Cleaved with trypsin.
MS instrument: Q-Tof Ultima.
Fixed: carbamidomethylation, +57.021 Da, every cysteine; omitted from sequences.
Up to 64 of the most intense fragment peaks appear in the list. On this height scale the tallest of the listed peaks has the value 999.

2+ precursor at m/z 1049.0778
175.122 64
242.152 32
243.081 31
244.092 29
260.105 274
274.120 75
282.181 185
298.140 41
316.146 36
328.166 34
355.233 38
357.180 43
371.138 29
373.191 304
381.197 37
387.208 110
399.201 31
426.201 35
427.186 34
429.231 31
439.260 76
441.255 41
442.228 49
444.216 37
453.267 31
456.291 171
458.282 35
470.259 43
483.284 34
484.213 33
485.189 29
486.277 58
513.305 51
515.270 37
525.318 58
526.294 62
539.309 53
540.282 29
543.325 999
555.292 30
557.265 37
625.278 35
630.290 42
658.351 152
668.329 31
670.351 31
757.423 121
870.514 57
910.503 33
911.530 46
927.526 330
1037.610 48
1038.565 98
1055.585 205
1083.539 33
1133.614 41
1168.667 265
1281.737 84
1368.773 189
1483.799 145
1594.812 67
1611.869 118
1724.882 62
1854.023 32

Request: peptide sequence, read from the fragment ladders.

The precursor, m/z 1049.0778 with charge state 2+, has neutral mass 2096.141 Da.

From a start of water plus a proton (19.018), the y ions read from the C-terminal end:
y1 175.122: +156.104 = R
y? 456.291: +281.169 = a gap, not read here
y? 543.325: +87.034 = S
y? 658.351: +115.026 = D
y? 757.423: +99.072 = V
y? 870.514: +113.091 = L/I
y? 927.526: +57.012 = G
y? 1055.585: +128.059 = Q
y? 1168.667: +113.082 = L/I
y? 1281.737: +113.070 = L/I
y? 1368.773: +87.036 = S
y? 1483.799: +115.026 = D
y? 1611.869: +128.070 = Q
Subtracting the last y ion from MH+: 485.28 = a gap, not read here

b series, reading in from the N-terminus, initial value a proton (1.007):
b2 260.105: +259.098 = a gap consistent with C(+57.02) + V, or M + Q
b3 373.191: +113.086 = L/I
b4 486.277: +113.086 = L/I

What the steps support is [259.098]LLQDSLLQGLVDS[281.169]R; they leave the rest open. L = Leu or Ile.

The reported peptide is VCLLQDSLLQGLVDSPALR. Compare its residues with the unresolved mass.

VC[+57.0215] accounts for the 259.098 gap (calc. 259.099).
PAL accounts for the 281.169 gap (calc. 281.174).
The whole peptide comes to 2096.130 Da, against 2096.141 measured.

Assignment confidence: almost certain
Peak identities: y1 +R = 175.122; y4 +PAL = 456.291; y5 +S = 543.325; y6 +D = 658.351; y7 +V = 757.423; y8 +L = 870.514; y9 +G = 927.526; y10 +Q = 1055.585; y11 +L = 1168.667; y12 +L = 1281.737; y13 +S = 1368.773; y14 +D = 1483.799; y15 +Q = 1611.869; b2 +VC = 260.105; b3 +L = 373.191; b4 +L = 486.277; y4-NH3 = 439.260; y5-H2O = 525.318; y5-NH3 = 526.294; y9-NH3 = 910.503; y10-NH3 = 1038.565; y15-NH3 = 1594.812; a4 = 458.282; internal LQ = 242.152; internal QD = 244.092; internal CL = 274.120; internal PAL = 282.181; internal DSL-H2O = 298.140; internal DSL = 316.146; internal LLQ = 355.233; internal LQD = 357.180; internal CLL = 387.208; internal DSLL = 429.231; internal LQDS = 444.216; internal LLQD = 470.259; internal CLLQ = 515.270